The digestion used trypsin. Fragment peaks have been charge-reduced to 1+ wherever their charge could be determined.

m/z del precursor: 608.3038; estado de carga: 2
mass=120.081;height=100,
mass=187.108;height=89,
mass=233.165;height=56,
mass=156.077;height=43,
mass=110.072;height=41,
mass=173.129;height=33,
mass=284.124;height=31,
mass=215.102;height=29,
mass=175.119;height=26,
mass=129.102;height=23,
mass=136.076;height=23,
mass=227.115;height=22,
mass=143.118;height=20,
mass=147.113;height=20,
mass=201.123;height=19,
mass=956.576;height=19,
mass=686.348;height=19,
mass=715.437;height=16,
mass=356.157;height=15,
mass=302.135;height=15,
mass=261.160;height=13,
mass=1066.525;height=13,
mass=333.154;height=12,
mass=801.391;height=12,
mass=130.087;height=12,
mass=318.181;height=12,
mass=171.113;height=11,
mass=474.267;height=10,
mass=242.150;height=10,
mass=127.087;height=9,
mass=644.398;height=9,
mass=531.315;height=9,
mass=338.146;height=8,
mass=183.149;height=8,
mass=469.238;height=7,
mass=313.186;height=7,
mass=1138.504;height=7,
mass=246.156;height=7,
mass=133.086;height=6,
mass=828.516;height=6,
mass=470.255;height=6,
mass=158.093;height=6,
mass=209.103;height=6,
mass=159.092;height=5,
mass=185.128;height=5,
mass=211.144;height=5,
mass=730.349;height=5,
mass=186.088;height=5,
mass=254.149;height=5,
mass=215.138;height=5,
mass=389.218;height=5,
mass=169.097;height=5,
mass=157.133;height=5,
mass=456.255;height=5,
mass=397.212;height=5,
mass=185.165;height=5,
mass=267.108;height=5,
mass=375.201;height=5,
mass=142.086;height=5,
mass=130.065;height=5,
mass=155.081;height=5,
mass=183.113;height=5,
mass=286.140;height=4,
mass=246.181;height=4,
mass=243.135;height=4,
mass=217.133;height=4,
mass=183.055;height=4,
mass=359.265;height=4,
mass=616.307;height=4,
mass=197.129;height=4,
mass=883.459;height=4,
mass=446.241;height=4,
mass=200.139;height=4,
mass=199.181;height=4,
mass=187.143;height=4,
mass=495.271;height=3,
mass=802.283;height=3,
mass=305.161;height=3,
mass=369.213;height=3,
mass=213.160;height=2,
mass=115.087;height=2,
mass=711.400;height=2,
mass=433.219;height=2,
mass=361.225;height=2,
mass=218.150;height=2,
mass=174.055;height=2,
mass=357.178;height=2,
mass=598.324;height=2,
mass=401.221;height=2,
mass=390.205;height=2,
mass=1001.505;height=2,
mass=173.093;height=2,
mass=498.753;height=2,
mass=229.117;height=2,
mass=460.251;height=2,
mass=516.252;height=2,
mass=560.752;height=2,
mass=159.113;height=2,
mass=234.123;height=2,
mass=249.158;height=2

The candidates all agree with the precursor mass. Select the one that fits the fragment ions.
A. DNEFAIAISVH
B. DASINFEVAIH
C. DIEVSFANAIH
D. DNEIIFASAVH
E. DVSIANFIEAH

E fits best.

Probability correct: 99%
Fragment annotation: immonium F 120.081 | a2 187.108 | int(FI-28) 233.165 | y1 156.077 | immonium H 110.072 | int(SI-28) 173.129 | b3-18 284.124 | b2 215.102 | y2 227.115 | int(SI) 201.123 | y3 356.157 | b3 302.135 | int(FI) 261.160 | int(ANF) 333.154 | y7 801.391 | y3-18 338.146 | y4 469.238 | int(AN-28) 158.093 | y2-18 209.103 | int(IA) 185.128 | y6 730.349 | int(AN) 186.088 | int(IE-28) 215.138 | int(IA-28) 157.133 | b4-18 397.212 | int(NFI) 375.201 | int(SI-18) 183.113 | int(IE) 243.135 | y5 616.307 | int(IANF) 446.241 | int(FIE) 390.205 | y9 1001.505